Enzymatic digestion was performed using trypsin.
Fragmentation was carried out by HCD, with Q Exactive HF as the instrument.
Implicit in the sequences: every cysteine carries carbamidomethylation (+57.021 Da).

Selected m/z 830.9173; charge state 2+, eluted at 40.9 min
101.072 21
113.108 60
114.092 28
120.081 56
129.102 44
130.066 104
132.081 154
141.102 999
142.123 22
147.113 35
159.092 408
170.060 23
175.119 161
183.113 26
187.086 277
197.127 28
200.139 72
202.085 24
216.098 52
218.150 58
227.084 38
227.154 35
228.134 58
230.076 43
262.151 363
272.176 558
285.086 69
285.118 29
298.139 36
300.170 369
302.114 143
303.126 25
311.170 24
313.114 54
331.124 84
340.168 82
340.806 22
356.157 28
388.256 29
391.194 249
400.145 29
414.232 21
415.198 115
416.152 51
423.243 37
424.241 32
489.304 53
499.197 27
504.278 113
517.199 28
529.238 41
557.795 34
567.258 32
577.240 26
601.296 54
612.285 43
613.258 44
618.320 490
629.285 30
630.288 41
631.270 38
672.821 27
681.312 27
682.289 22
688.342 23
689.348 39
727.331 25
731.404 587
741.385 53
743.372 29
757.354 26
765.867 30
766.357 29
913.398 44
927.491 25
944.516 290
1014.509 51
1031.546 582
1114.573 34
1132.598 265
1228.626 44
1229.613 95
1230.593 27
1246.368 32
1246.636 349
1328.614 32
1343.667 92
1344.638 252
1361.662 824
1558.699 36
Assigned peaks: y_1 at 175.119; y_2 at 262.151; y_3 at 391.194; y_4 at 504.278; y_5 at 618.320; y_6 at 731.404; y_8 at 944.516; y_9 at 1031.546; y_10 at 1132.598; y_11 at 1246.636; y_12 at 1361.662; b_2 at 300.170; b_3 at 415.198; b_4 at 529.238; b_5 at 630.288; y_5-NH3 at 601.296; y_8-NH3 at 927.491; y_10-H2O++ at 557.795; y_11-H2O at 1228.626; y_11-NH3 at 1229.613; y_12-H2O at 1343.667; y_12-NH3 at 1344.638; y_12-NH3++ at 672.821; y_13-NH3++ at 765.867; b_5-NH3 at 613.258; b_8-NH3 at 913.398; a_2 at 272.176; int. IN-CO at 200.139; int. NT at 216.098; int. IN at 228.134; int. DN at 230.076; int. WD at 302.114; int. DNT-H2O at 313.114; int. DNT at 331.124; int. SNVI at 414.232; W immonium at 159.092
Ranked matches: {"LWDNTSNVINIESR": "99%"}
Theoretical neutral mass: 1659.8216 Da
Error: -1.0 ppm
Matched intensity: 68%
Cleavages seen: 11 of 13
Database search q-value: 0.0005
Measured neutral mass: 1659.820 Da
Order not shown by the fragments: L1-W2, N7-V8